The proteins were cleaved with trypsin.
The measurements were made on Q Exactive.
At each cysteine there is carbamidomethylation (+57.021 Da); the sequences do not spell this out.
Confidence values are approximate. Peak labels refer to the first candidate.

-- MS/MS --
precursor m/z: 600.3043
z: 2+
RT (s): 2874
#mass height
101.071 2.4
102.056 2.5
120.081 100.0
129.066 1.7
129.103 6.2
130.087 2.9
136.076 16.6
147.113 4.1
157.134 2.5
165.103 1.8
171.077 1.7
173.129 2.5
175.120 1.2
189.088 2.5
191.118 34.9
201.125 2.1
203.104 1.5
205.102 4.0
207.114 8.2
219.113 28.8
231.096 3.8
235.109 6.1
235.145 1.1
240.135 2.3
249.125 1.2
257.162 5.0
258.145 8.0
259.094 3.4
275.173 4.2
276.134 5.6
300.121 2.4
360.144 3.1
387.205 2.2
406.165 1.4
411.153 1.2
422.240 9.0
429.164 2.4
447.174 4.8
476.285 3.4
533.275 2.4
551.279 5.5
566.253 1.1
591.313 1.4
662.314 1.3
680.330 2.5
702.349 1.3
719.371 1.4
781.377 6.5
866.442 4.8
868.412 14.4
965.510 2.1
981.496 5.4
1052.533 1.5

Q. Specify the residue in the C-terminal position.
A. The residue is lysine (K).

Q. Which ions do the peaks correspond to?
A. 101.07 (immonium Q), 102.06 (immonium E), 120.08 (immonium F), 129.10 (y1-H2O), 130.09 (y1-NH3), 147.11 (y1), 171.08 (int. ST-H2O), 173.13 (int. LS-CO), 189.09 (int. ST), 191.12 (a2), 201.13 (int. LS), 219.11 (b2), 257.16 (y2-H2O), 258.15 (y2-NH3), 259.09 (int. EE), 275.17 (y2), 276.13 (int. FQ), 360.14 (int. TEE), 406.17 (int. EEF), 422.24 (y3), 447.17 (int. STEE), 533.28 (y4-H2O), 551.28 (y4), 662.31 (y5-H2O), 680.33 (y5), 781.38 (y6), 868.41 (y7), 981.50 (y8), 1052.53 (y9)

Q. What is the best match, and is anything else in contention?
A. FALSTEEFQK
Conf.: 99%
Apparently also in the isolation window: AYVFQDTLSR (2+), giving 175.12 (y1), 235.11 (b2), 476.29 (y4), 591.31 (y5), 719.37 (y6), 866.44 (y7), 965.51 (y8)